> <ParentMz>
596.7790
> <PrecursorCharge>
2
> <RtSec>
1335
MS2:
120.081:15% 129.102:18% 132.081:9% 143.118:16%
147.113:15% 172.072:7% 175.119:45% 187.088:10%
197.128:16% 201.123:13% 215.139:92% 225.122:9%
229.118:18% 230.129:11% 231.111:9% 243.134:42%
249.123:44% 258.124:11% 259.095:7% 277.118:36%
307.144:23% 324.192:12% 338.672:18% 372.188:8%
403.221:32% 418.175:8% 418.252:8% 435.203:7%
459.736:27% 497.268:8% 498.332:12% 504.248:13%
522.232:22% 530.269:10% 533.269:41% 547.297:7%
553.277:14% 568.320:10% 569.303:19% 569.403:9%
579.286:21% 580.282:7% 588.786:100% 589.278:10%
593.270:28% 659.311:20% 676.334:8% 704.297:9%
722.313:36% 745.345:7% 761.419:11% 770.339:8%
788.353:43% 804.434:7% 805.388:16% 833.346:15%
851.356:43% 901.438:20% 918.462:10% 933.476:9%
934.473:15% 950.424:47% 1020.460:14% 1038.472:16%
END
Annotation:
147.113 → y1 +K
307.144 → y2 +C[Carbamidomethyl]
435.203 → y3 +Q
522.232 → y4 +S
593.270 → y5 +A
722.313 → y6 +E
851.356 → y7 +E
950.424 → y8 +V
243.134 → b2 +EI
129.102 → y1-H2O
418.175 → y3-NH3
704.297 → y6-H2O
833.346 → y7-H2O
225.122 → b2-H2O
324.192 → b3-H2O
215.139 → a2
Candidates, best first: {"EIVEEASQC[Carbamidomethyl]K": "confident"}
Modifications: carbamidomethylation on C9 | Formula: C48H81N13O20S | Intensity explained: 33% | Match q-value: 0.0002 | Precursor neutral mass: 1191.543 Da | Residues the ladder does not order: E1-I2

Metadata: Experimental condition: organism: Metallosphaera javensis; material: whole cells; treatment: none (host monoculture). Peptides were produced with trypsin as the protease. Setup: Orbitrap Exploris 480, HCD.